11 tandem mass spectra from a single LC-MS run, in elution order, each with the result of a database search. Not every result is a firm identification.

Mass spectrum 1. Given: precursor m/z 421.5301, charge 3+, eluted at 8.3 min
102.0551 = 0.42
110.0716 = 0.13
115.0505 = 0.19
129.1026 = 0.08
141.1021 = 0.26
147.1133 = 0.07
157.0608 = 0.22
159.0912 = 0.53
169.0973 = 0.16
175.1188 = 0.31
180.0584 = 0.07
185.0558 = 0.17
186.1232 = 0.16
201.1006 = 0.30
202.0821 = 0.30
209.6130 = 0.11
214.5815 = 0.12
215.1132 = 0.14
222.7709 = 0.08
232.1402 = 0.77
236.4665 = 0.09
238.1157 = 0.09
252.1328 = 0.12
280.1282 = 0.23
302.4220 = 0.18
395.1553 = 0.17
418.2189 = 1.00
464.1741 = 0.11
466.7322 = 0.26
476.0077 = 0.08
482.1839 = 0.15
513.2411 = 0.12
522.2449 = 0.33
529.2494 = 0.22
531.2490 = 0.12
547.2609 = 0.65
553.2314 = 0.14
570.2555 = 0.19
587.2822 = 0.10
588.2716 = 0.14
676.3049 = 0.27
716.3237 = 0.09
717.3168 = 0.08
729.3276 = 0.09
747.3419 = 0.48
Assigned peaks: y1 +R 175.1188, y2 +G 232.1402, y3 +W 418.2189, y3^2 209.6130, y4 +E 547.2609, y5 +E 676.3049, y6 +A 747.3419, y7^2 +K[Carbamidomethyl] 466.7322, y8^2 +E 531.2490, y9^2 +N 588.2716, b2 +SN 202.0821, b5 +EK[Carbamidomethyl]A 587.2822, b6 +E 716.3237, y2-17 215.1132, y3-17^2 201.1006, y4-18 529.2494, y6-18 729.3276, y8-18^2 522.2449, b2-17 185.0558, b5-17 570.2555, immonium E 102.0551, immonium W 159.0912
Proposed peptides: {"SNEK[Carbamidomethyl]AEEWGR": "leaning, 75%"}

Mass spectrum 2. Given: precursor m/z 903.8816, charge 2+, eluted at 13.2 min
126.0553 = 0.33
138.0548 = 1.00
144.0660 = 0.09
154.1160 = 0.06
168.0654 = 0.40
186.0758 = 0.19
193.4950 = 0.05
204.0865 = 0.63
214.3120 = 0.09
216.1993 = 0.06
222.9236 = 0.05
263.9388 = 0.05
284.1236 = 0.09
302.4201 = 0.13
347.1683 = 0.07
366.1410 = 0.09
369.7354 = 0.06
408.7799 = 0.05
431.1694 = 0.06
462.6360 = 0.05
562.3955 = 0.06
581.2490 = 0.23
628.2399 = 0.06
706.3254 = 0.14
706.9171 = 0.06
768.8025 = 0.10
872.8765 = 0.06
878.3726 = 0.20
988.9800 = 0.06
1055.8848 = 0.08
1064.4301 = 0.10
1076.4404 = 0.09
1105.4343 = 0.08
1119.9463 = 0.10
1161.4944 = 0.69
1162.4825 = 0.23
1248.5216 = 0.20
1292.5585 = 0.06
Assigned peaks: y6 706.3254, y8 +GD 878.3726, y10 +GE 1064.4301, y11 +P 1161.4944, y11^2 581.2490, y12 +S 1248.5216, b4 431.1694, b3-18 284.1236
Proposed peptides: {"ATEEQSPGEGDGNC[Carbamidomethyl]VTR": "fairly confident, 90%"}
Chemical formula: C69H111N23O32S; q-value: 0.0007; Stretches of unproven order: A1-E4, G8-E9, G10-D11, G12-R17

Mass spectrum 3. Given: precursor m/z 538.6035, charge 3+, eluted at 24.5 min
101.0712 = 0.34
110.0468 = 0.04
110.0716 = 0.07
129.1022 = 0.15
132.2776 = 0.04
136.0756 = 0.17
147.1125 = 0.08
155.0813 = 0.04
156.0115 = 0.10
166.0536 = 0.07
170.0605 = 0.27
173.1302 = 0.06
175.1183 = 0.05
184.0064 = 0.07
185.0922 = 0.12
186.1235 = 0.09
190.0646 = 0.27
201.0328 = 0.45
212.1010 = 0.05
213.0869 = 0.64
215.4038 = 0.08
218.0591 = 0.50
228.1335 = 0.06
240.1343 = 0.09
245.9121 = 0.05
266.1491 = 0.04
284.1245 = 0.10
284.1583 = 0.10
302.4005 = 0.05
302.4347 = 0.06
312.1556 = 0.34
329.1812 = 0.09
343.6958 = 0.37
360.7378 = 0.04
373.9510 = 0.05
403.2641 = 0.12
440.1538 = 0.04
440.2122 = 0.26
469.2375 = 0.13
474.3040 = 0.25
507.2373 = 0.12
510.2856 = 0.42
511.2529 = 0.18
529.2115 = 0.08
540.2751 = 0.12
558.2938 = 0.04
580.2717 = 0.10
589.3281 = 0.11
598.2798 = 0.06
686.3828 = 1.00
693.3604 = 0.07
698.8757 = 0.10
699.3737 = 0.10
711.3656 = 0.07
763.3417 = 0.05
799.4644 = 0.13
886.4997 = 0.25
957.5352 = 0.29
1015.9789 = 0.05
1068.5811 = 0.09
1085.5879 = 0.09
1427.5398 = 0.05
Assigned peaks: y1 +K 147.1125, y3 +K[Carbamidomethyl]A 403.2641, y4 +A 474.3040, y5 +D 589.3281, y6 +P 686.3828, y6^2 343.6958, y7 +L 799.4644, y8 +S 886.4997, y9 +A 957.5352, y10 +Q 1085.5879, y13^2 +PDV 698.8757, b2 +GC[Carbamidomethyl] 218.0591, b5 +PDV 529.2115, y1-18 129.1022, y10-17 1068.5811, a2 190.0646, internal PDA 284.1245, internal PDV 312.1556, internal PDVQ 440.2122, internal PDAK[Carbamidomethyl] 469.2375, internal PDVQA 511.2529, internal PDAK[Carbamidomethyl]A 540.2751, internal PDVQAS 598.2798, immonium Q 101.0712, y13^2 M+1 699.3737
Proposed peptides: {"GC[Carbamidomethyl]PDVQASLPDAK[Carbamidomethyl]AK": "leaning, 75%"}

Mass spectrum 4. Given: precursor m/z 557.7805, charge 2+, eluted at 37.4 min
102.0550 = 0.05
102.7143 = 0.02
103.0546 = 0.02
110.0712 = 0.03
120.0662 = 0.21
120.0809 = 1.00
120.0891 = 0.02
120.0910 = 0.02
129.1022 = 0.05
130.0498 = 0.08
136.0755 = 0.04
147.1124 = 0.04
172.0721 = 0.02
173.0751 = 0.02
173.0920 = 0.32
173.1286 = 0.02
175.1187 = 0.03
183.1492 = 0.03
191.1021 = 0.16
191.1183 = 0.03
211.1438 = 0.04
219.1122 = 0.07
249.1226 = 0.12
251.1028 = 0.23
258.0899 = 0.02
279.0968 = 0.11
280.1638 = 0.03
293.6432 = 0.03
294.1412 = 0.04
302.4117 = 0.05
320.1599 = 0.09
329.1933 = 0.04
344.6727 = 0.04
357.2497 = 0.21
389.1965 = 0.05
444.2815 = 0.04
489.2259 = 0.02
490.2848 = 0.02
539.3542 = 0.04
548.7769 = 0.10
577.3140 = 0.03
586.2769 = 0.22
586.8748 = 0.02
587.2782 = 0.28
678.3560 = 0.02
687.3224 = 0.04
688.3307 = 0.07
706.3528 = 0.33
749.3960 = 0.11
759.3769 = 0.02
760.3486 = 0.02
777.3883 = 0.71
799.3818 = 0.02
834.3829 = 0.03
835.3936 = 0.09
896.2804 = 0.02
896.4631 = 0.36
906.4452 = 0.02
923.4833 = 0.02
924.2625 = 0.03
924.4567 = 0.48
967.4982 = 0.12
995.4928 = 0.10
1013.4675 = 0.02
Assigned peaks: y1 +T 120.0662, y2 +A 191.1021, b5 577.3140, b6 +E 706.3528, b7 +A 777.3883, b7^2 389.1965, b8 +F 924.4567, b9 +A 995.4928, y1-18 102.0550, y2-18 173.0920, y3-18 320.1599, b6-18 688.3307, b6-18^2 344.6727, b7-18 759.3769, b8-18 906.4452, a6 678.3560, a7 749.3960, a8 896.4631, a9 967.4982, prec-18^2 548.7769, internal AF-28 191.1183, internal AF 219.1122, immonium F 120.0809, immonium Y 136.0755
Proposed peptides: {"RLYGSEAFAT": "confident, 99%"}
Chemical formula: C50H75N13O16; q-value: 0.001; Stretches of unproven order: R1-S5

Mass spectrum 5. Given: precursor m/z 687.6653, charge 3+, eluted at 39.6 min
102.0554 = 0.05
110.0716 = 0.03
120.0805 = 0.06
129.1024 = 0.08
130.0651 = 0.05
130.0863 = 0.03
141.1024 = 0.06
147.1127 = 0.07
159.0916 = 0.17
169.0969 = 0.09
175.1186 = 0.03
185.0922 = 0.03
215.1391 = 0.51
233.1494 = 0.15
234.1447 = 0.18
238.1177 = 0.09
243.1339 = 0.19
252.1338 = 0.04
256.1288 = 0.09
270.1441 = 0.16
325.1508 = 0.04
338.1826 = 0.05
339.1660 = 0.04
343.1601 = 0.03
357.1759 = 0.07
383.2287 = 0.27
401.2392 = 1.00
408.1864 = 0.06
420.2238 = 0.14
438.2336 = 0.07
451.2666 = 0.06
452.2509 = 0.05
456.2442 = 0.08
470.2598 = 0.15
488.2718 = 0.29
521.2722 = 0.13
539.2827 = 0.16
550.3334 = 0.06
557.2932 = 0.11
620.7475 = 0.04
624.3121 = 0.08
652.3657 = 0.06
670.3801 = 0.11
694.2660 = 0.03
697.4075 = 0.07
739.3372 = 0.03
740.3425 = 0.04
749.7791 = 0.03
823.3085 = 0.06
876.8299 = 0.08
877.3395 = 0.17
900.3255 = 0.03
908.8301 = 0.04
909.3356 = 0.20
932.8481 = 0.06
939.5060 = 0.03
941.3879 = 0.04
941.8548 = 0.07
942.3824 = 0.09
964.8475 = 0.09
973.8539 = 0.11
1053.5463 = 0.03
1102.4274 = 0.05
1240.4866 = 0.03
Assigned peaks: none
Proposed peptides: unidentified

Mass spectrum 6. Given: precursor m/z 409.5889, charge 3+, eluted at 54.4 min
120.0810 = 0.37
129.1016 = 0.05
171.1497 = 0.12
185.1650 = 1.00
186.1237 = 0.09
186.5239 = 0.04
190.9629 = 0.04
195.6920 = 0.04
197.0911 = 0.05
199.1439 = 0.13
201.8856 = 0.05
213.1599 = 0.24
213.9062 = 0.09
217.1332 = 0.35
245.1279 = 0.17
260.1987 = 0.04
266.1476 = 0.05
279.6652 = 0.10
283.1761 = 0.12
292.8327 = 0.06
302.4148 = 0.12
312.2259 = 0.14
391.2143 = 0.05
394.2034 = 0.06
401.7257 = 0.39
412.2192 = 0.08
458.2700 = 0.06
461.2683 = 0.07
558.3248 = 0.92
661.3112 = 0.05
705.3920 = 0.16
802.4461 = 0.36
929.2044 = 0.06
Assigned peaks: y3 +K[Carbamidomethyl]EK 461.2683, y4 +P 558.3248, y4^2 279.6652, y5 +F 705.3920, y6 +P 802.4461, y6^2 401.7257, y7^2 +L 458.2700, b2 +LV 213.1599, b3 +V 312.2259, y1-18 129.1016, a2 185.1650, internal VV-28 171.1497, internal VV 199.1439, internal PF-28 217.1332, internal PF 245.1279, internal PK[Carbamidomethyl] 283.1761, internal PK[Carbamidomethyl]E 412.2192, immonium F 120.0810
Proposed peptides: {"LVVLPFPK[Carbamidomethyl]EK": "leaning, 65%", "LVVLPFPKE[Carbamidomethyl]K": "doubtful, 5%"}
Localization is not certain.

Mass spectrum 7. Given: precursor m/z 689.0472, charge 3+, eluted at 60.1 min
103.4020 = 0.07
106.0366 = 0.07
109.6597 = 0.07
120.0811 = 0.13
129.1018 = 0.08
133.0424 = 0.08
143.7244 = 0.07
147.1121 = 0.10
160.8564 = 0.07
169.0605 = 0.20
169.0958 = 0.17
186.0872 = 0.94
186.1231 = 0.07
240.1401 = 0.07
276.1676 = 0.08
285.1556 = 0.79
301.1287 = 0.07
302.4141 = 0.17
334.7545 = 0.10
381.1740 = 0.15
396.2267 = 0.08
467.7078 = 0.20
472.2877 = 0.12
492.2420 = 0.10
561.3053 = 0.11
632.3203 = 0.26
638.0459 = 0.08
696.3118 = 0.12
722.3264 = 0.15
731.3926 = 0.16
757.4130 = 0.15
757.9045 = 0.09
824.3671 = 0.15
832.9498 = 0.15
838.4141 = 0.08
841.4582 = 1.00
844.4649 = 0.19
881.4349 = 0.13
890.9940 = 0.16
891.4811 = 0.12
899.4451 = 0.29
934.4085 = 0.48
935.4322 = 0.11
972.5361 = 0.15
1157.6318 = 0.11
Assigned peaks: y2 +TR 276.1676, y4 +PV 472.2877, y5 +C[Carbamidomethyl] 632.3203, y6 +V 731.3926, y7 +L 844.4649, y8 +Q 972.5361, y9 +K[Carbamidomethyl] 1157.6318, y12^2 +LNE 757.4130, y14^2 +PA 841.4582, y15^2 +V 890.9940, b2 +GQ 186.0872, b3 +V 285.1556, y14-17^2 832.9498, b2-17 169.0605, internal PA 169.0958, internal PALN 396.2267, immonium C(cam) 133.0424
Proposed peptides: {"GQVVPALNEK[Carbamidomethyl]QLVC[Carbamidomethyl]PVTR": "leaning, 70%"}

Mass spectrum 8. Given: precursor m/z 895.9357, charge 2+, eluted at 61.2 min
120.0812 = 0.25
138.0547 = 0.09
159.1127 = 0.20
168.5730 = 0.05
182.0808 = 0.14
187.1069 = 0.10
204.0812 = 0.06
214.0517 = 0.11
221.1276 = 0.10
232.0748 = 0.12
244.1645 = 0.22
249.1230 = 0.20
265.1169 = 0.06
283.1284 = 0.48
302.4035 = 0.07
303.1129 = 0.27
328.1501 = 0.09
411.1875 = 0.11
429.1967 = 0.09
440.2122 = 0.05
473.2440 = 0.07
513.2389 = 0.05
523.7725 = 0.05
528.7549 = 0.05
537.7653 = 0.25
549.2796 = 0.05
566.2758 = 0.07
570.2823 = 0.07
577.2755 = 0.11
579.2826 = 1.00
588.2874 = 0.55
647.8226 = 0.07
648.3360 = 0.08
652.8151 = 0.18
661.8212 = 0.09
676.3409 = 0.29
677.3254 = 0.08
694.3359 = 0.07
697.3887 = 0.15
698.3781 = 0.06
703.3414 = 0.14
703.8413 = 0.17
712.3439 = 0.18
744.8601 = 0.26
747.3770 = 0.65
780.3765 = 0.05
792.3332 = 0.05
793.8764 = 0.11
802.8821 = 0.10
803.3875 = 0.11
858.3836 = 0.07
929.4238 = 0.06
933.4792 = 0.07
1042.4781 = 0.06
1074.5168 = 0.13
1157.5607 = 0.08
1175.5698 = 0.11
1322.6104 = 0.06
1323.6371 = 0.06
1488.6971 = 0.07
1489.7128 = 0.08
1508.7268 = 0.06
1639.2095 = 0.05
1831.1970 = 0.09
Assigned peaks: y1 +Y 182.0808, y2 +T 283.1284, y7 858.3836, y8 +A 929.4238, y12 1323.6371, y15^2 +PPS 802.8821, b2 +SV 187.1069, b10 933.4792, b15 1508.7268, y2-18 265.1169, y4-18 513.2389, y14-18 1489.7128, y15-18^2 793.8764, a2 159.1127, internal PTE 328.1501, internal PTET 429.1967, internal PPSAS 440.2122, internal PPSASH 577.2755, immonium F 120.0812, y15^2 M+1 803.3875
Proposed peptides: {"SVPPSASHVAPTETFTY": "leaning, 75%"}

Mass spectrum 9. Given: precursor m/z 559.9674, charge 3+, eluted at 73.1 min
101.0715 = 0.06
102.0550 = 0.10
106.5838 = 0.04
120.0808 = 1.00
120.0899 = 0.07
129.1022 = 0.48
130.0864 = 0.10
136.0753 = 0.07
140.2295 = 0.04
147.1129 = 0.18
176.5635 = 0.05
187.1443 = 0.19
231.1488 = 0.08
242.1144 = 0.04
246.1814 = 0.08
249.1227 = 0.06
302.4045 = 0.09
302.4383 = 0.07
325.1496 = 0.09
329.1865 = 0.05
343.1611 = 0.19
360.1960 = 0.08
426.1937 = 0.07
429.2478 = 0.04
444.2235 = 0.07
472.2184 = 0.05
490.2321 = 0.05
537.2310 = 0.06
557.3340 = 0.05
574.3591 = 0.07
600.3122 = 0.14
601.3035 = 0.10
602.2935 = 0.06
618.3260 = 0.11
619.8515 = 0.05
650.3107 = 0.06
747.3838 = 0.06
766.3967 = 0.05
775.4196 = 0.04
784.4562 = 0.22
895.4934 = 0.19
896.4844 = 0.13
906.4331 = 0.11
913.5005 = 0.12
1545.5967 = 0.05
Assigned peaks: y1 +K 147.1129, y2 +V 246.1814, y5 +SQL 574.3591, y7 +Q[Ammonia-loss]V 784.4562, y8 +E 913.5005, b6 618.3260, b14^2 766.3967, y1-18 129.1022, y1-17 130.0864, y5-17 557.3340, y8-18 895.4934, b6-18 600.3122, b6-17 601.3035, b7-18 747.3838, internal PSG 242.1144, internal TF 249.1227, internal PSGT 343.1611, internal PSGTF 490.2321, immonium Q 101.0715, immonium E 102.0550, immonium F 120.0808
Proposed peptides: {"KFPSGTFEQ[Ammonia-loss]VSQLVK": "doubtful, 30%", "KFPSGTFEQVSQ[Ammonia-loss]LVK": "doubtful, 5%"}
Localization is not certain.

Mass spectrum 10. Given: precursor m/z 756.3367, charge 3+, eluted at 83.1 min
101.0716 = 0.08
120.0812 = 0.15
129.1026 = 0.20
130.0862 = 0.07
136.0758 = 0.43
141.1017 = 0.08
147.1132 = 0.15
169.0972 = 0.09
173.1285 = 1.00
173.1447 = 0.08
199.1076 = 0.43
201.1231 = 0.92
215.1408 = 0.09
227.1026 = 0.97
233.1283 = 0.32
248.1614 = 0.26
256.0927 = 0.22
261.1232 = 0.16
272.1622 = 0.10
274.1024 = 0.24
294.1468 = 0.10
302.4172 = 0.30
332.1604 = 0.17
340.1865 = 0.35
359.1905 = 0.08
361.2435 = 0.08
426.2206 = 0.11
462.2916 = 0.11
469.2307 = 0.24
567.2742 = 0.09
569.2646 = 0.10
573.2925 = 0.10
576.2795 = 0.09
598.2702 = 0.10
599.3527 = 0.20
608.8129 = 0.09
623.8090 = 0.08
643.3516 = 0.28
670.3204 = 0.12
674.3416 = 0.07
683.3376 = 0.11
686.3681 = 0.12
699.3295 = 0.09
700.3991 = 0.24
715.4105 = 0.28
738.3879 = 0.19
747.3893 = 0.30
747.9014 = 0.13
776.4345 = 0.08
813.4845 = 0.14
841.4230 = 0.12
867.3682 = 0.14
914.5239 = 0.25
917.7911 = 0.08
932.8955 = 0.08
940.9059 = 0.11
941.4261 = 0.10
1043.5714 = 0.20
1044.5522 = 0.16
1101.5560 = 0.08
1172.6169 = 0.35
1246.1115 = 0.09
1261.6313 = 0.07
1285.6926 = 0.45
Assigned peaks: y3 +HNR 426.2206, y4 +F 573.2925, y5 +L 686.3681, y8 +PNF 1044.5522, y9 +G 1101.5560, y14^2 867.3682, y15^2 +F 940.9059, b3 +ASD 274.1024, b3-18 256.0927, immonium F 120.0812
Proposed peptides: {"ASDIFC[Carbamidomethyl]DNENGPNFLFHNR": "fairly confident, 90%"}
Chemical formula: C98H139N29O32S; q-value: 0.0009; Stretches of unproven order: A1-D3, C6-N10, P12-F14, H17-R19

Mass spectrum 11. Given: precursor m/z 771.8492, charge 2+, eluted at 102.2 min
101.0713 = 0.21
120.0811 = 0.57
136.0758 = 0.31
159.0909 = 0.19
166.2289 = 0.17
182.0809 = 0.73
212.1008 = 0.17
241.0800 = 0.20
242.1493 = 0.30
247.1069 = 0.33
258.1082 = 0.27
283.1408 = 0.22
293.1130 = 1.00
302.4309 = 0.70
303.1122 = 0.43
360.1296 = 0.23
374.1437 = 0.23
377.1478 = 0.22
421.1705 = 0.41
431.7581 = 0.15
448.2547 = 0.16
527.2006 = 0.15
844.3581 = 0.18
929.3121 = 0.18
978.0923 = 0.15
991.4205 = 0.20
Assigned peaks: y1 +Y 182.0809, b3 +AAC[Carbamidomethyl] 303.1122, b4 +A 374.1437, b8 844.3581, b9 +F 991.4205, y2-18 293.1130, y3-18 421.1705, internal QL 242.1493, internal QE 258.1082, internal C[Carbamidomethyl]AQ 360.1296, immonium Q 101.0713, immonium F 120.0811, immonium Y 136.0758
Proposed peptides: {"AAC[Carbamidomethyl]AQLNDFLQEY": "fairly confident, 90%"}
Chemical formula: C67H99N17O23S; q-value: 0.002; Stretches of unproven order: A1-C3, Q5-D8, L10-E12

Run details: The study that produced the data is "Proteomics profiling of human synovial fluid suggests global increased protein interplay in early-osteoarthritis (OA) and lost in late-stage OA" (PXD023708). The sample was taken from Homo sapiens. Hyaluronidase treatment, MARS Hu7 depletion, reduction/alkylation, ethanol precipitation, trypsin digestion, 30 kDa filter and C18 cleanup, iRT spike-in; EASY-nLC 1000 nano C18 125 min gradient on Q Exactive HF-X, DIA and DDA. The sample: material: synovial fluid; clinical group: knee osteoarthritis. Protein digestion was performed with trypsin. Tandem mass spectra were obtained on Q Exactive HF-X by means of HCD fragmentation.